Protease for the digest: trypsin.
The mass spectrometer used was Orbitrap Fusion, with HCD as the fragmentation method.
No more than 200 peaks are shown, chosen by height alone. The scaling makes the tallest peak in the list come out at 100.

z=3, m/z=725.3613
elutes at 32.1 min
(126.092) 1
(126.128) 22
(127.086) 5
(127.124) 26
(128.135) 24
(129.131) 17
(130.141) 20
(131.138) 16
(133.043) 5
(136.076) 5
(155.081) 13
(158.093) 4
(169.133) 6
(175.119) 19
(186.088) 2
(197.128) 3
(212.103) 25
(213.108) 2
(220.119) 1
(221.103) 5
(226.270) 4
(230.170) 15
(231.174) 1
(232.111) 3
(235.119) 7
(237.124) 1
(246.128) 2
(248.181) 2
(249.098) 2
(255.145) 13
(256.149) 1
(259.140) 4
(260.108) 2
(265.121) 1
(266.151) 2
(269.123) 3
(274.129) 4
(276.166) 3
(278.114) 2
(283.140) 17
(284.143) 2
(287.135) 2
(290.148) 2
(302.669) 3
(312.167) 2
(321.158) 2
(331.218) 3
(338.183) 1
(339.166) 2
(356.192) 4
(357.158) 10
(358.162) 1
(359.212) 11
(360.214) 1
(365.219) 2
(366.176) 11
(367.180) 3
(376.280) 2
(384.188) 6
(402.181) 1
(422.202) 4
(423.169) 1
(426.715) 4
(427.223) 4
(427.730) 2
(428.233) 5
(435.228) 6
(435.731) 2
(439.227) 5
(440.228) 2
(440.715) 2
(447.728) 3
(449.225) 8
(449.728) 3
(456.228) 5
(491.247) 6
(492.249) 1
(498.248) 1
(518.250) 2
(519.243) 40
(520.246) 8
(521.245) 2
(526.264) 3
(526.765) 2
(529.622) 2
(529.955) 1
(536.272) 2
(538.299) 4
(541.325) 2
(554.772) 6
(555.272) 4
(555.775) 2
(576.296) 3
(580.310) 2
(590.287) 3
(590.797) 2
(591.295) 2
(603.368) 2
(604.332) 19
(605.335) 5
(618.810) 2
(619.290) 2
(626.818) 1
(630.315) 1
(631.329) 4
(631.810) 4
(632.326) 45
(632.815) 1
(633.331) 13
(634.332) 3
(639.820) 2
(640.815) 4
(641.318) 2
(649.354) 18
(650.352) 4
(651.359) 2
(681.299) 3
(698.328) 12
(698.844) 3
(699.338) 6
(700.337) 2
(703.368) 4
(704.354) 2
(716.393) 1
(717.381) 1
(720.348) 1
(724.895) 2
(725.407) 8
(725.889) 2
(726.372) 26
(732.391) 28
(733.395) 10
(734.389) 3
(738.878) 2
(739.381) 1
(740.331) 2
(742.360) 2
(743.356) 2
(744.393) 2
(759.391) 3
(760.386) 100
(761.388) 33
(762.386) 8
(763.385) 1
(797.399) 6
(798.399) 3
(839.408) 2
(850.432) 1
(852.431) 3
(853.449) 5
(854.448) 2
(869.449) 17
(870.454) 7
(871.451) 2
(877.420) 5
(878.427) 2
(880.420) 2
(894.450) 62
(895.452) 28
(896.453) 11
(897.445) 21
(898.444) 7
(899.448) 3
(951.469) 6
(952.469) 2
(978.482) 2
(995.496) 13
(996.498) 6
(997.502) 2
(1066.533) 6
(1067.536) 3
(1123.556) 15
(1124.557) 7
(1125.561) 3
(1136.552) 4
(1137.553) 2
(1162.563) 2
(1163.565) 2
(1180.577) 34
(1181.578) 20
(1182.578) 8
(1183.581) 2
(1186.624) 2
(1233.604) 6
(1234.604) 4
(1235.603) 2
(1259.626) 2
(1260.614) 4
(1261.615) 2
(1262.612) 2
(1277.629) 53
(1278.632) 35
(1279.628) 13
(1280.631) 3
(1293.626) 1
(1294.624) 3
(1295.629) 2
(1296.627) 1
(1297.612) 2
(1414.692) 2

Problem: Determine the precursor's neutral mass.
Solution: 2173.062 Da = 3 × (m/z − 1.00728).

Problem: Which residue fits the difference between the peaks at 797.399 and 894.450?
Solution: The residue mass of proline (P) is 97.053, which matches the gap of 97.051.

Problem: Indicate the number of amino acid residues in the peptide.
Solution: It has 17 residues.

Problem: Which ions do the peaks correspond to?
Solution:
175.119: y1 +R
276.166: y2 +T
439.227: y3 +Y
220.119: y3^2+
538.299: y4 +V
698.328: y5 +C[+57.0215]
797.399: y6 +V
894.450: y7 +P
447.728: y7^2+
995.496: y8 +T
498.248: y8^2+
1066.533: y9 +A
1123.556: y10 +G
1180.577: y11 +G
590.797: y11^2+
1277.629: y12 +P
1414.692: y13 +H
359.212: b1 +[+229.1629]-E
519.243: b2 +C[+57.0215]
632.326: b3 +L
760.386: b4 +Q
897.445: b5 +H
449.225: b5^2+
526.264: b7^2+ +PG
554.772: b8^2+ +G
590.287: b9^2+ +A
640.815: b10^2+ +T
738.878: b12^2+ +PV
158.093: y1-NH3
259.140: y2-NH3
422.202: y3-NH3
681.299: y5-NH3
877.420: y7-NH3
1259.626: y12-H2O
1260.614: y12-NH3
630.315: y12-H2O^2+
698.844: y13-H2O^2+
880.420: b5-NH3
440.715: b5-NH3^2+
631.810: b10-H2O^2+
331.218: a1
491.247: a2
604.332: a3
732.391: a4
869.449: a5
127.086: internal PG-CO
155.081: internal PG
169.133: internal PV-CO
186.088: internal GGA
197.128: internal PV
212.103: internal PGG
232.111: internal VC[+57.0215]-CO
235.119: internal HP
260.108: internal VC[+57.0215]
283.140: internal PGGA
287.135: internal GGAT
357.158: internal PVC[+57.0215]
384.188: internal PGGAT
402.181: internal C[+57.0215]LQ
423.169: internal C[+57.0215]VY
456.228: internal PVC[+57.0215]V
619.290: internal PVC[+57.0215]VY
133.043: immonium C(cam)
136.076: immonium Y
230.170: tag ion
126.128: tag reporter
127.124: tag reporter
128.135: tag reporter
129.131: tag reporter
130.141: tag reporter
131.138: tag reporter
213.108: internal PGG 13C
231.174: tag ion 13C
284.143: internal PGGA 13C
358.162: internal PVC[+57.0215] 13C
360.214: b1 13C
440.228: y3 13C
449.728: b5^2+ 13C
492.249: a2 13C
520.246: b2 13C
521.245: b2 13C2
526.765: b7^2+ 13C
555.272: b8^2+ 13C
555.775: b8^2+ 13C2
591.295: y11^2+ 13C
605.335: a3 13C
633.331: b3 13C
634.332: b3 13C2
641.318: b10^2+ 13C
733.395: a4 13C
739.381: b12^2+ 13C
761.388: b4 13C
762.386: b4 13C2
763.385: b4 13C3
798.399: y6 13C
870.454: a5 13C
871.451: a5 13C2
878.427: y7-NH3 13C
895.452: y7 13C
896.453: y7 13C2
898.444: b5 13C
899.448: b5 13C2
996.498: y8 13C
997.502: y8 13C2
1067.536: y9 13C
1124.557: y10 13C
1125.561: y10 13C2
1181.578: y11 13C
1182.578: y11 13C2
1183.581: y11 13C3
1261.615: y12-NH3 13C
1262.612: y12-NH3 13C2
1278.632: y12 13C
1279.628: y12 13C2
1280.631: y12 13C3

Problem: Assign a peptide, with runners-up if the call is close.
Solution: [+229.1629]-EC[+57.0215]LQHPGGATPVC[+57.0215]VYTR [99%]

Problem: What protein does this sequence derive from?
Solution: Tether containing UBX domain for GLUT4 (ASPSCR1, Q9BZE9), residues 126 to 142.

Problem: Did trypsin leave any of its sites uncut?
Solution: None present.

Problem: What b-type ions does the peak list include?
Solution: b1, b2, b3, b4, b5, b7, b8, b9, b10 and b12.